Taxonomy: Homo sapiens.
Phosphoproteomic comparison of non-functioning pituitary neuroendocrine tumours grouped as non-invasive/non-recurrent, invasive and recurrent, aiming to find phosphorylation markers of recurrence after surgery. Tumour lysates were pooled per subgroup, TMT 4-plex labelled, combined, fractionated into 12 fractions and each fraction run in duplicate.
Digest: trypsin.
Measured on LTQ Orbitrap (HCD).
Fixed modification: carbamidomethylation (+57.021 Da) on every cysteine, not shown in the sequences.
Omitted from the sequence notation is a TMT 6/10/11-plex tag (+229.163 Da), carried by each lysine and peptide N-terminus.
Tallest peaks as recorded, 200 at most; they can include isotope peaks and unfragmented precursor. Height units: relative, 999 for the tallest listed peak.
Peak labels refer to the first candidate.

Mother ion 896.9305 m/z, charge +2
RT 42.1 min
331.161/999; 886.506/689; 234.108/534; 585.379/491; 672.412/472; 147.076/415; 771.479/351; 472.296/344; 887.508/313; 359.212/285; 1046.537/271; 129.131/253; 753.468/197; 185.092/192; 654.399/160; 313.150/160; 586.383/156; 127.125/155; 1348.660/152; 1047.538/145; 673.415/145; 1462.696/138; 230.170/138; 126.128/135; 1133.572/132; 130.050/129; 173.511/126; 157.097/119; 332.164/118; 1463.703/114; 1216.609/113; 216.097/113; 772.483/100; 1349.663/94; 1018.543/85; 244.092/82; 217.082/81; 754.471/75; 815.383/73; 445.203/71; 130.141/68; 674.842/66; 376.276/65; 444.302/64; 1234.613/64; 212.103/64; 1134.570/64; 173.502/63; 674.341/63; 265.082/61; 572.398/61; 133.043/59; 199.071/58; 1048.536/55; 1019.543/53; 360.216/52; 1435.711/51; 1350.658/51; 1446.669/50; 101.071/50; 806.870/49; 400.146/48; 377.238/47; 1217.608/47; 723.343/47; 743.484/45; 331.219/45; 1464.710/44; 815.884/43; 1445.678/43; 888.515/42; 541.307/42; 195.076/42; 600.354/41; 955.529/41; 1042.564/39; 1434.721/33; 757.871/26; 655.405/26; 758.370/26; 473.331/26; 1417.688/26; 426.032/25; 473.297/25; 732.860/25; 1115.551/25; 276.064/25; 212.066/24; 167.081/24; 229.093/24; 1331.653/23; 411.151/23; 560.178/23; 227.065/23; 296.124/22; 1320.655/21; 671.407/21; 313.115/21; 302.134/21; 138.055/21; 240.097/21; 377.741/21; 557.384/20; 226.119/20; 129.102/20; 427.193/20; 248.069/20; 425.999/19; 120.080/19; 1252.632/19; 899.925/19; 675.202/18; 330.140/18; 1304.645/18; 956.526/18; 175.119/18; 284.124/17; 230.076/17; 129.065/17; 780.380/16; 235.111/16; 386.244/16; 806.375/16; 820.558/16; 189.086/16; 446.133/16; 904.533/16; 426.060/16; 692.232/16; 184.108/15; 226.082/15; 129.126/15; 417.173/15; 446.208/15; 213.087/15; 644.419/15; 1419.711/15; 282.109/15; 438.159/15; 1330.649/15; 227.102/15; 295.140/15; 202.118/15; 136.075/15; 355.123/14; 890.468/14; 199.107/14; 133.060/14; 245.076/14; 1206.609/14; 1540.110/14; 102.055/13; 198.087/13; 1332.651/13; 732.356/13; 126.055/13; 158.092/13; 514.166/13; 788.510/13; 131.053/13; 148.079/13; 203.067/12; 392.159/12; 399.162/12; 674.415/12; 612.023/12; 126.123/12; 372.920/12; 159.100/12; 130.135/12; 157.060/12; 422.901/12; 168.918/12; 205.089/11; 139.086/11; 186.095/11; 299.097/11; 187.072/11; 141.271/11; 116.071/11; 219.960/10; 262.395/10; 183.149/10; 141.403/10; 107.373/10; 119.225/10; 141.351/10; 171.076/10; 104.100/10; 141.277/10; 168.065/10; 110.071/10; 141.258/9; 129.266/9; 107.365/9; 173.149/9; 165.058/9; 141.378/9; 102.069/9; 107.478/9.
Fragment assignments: 147.076 y1 +Q | 234.108 y2 +S | 331.161 y3 +P | 445.203 y4 +N | 359.212 b1 +E | 472.296 b2 +I | 585.379 b3 +L | 672.412 b4 +S | 771.479 b5 +V | 886.506 b6 +D | 1046.537 b7 +C | 1133.572 b8 +S | 1234.613 b9 +T | 1348.660 b10 +N | 1462.696 b11 +N | 129.065 y1-H2O | 216.097 y2-H2O | 217.082 y2-NH3 | 313.150 y3-H2O | 427.193 y4-H2O | 654.399 b4-H2O | 753.468 b5-H2O | 1115.551 b8-H2O | 1216.609 b9-H2O | 1330.649 b10-H2O | 1445.678 b11-NH3 | 331.219 a1 | 444.302 a2 | 557.384 a3 | 644.419 a4 | 743.484 a5 | 1018.543 a7 | 157.097 internal PS-CO | 167.081 internal PS-H2O | 171.076 internal ST-H2O | 184.108 internal NP-CO | 185.092 internal PS | 189.086 internal ST | 212.103 internal NP | 229.093 internal NN | 248.069 internal CS | 276.064 internal DC | 284.124 internal SVD-H2O | 302.134 internal SVD | 330.140 internal TNN | 417.173 internal STNN | 101.071 immonium Q | 102.055 immonium E | 133.043 immonium C(cam) | 230.170 whole tag | 126.123 reporter | 126.128 reporter | 127.125 reporter | 129.126 reporter | 129.131 reporter | 130.135 reporter | 130.141 reporter | 148.079 y1 isotope | 186.095 internal PS isotope | 235.111 y2 isotope | 332.164 y3 isotope | 360.216 b1 isotope | 446.208 y4 isotope | 473.297 b2 isotope | 586.383 b3 isotope | 655.405 b4-H2O isotope | 673.415 b4 isotope | 674.415 b4 2nd isotope | 754.471 b5-H2O isotope | 772.483 b5 isotope | 887.508 b6 isotope | 888.515 b6 2nd isotope | 1019.543 a7 isotope | 1047.538 b7 isotope | 1048.536 b7 2nd isotope | 1134.570 b8 isotope | 1217.608 b9-H2O isotope | 1331.653 b10-H2O isotope | 1332.651 b10-H2O 2nd isotope | 1349.663 b10 isotope | 1350.658 b10 2nd isotope | 1446.669 b11-NH3 isotope | 1463.703 b11 isotope | 1464.710 b11 2nd isotope
Candidates:
1) EILSVDCSTNNPSQ | 0.99
Molecular formula: C70[13C]4H122N19[15N]O29S
Monoisotopic mass: 1791.8512 Da
Precursor error: -2.6 ppm
Share of listed intensity explained: 78%
Cleavages seen: 13 of 13
Protein match: Clusterin (CLU, P10909)
Location: 307-320
Measured neutral mass: 1791.846 Da
Residues the ladder does not order: none